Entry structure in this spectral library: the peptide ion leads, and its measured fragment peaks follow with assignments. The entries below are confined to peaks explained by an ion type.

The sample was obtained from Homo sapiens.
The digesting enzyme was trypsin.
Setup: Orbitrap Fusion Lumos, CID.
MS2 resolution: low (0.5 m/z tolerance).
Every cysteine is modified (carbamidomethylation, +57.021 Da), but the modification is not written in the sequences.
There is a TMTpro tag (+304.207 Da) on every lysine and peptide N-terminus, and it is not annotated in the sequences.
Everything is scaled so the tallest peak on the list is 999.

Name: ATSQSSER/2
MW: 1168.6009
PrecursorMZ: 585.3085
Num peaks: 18
175.1 100 y1
376.2 276 b1
461.2 111 y4-NH3
477.3 181 b2
536.3 58 a3
576.4 999 prec-H2O²⁺
692.4 274 b4
693.3 177 y6
761.4 59 b5-H2O
779.4 192 b5
794.4 353 y7
795.4 59 y7+i
848.4 69 b6-H2O
866.5 214 b6
967.5 93 a7
977.5 119 b7-H2O
995.5 659 b7
996.5 106 b7+i
Est. probability: 0.99

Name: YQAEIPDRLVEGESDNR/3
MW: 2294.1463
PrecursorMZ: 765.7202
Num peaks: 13
289.2 192 y2
491.2 81 y4
745.3 139 b10²⁺
750.9 383 y13²⁺
796.5 261 b4
806.4 87 y7
810.0 262 b11²⁺
903.0 148 b13²⁺
909.4 105 b5
910.5 69 b5+i
978.5 77 a6
1004.0 999 b15²⁺
1121.5 111 b7
Est. probability: 0.99

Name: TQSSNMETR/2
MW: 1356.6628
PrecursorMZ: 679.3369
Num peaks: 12
276.2 403 y2
670.3 643 prec-H2O²⁺
708.4 196 b4
737.4 88 y6
822.4 112 b5
824.3 121 y7
952.4 143 y8
953.5 173 b6
1082.5 999 b7
1083.6 151 b7+i
1183.6 248 b8
1184.5 80 b8+i
Est. probability: 0.99